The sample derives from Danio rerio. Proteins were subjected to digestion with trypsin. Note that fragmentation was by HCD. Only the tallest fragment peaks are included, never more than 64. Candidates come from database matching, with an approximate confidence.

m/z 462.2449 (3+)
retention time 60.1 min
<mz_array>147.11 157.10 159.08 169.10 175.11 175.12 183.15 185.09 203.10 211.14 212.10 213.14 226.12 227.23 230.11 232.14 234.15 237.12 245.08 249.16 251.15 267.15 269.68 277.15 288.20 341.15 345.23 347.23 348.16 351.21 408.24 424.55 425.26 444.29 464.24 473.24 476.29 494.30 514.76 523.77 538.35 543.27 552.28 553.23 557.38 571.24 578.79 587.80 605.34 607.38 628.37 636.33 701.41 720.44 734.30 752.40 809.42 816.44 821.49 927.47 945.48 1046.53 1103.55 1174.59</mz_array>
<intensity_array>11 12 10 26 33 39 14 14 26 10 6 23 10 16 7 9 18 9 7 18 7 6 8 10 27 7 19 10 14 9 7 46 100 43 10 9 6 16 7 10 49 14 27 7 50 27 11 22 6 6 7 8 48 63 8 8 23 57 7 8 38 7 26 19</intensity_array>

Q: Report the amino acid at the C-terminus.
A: Arginine (R)

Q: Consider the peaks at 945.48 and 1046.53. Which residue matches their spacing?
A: The gap equals 101.05 and corresponds to threonine (T), which has a residue mass of 101.05.

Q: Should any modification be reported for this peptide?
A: No, there is none to report.

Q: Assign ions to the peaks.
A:
175.12,y1 +R
288.20,y2 +I
425.26,y3 +H
213.14,y3 2+
538.35,y4 +I
269.68,y4 2+
701.41,y5 +Y
351.21,y5 2+
816.44,y6 +D
945.48,y7 +E
473.24,y7 2+
1046.53,y8 +T
523.77,y8 2+
1103.55,y9 +G
552.28,y9 2+
1174.59,y10 +A
587.80,y10 2+
636.33,y11 2+ +P
424.55,y11 3+
211.14,b2 +LP
408.24,y3-NH3
927.47,y7-H2O
464.24,y7-H2O 2+
514.76,y8-H2O 2+
543.27,y9-H2O 2+
578.79,y10-H2O 2+
183.15,a2
159.08,internal GT
169.10,internal PA
212.10,internal AGT-H2O
226.12,internal PAG
230.11,internal AGT
245.08,internal ED
249.16,internal YI-CO
251.15,internal IH
277.15,internal YI
571.24,internal PAGTED

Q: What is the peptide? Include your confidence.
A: LPAGTEDYIHIR (confidence 99%)
Probably co-isolated: TTYLVLGR, charge 2, m/z 461.77; its peaks: b2 203.10, y2 232.14, y3 345.23, y4 444.29, y5 557.38, y6 720.44, y7 821.49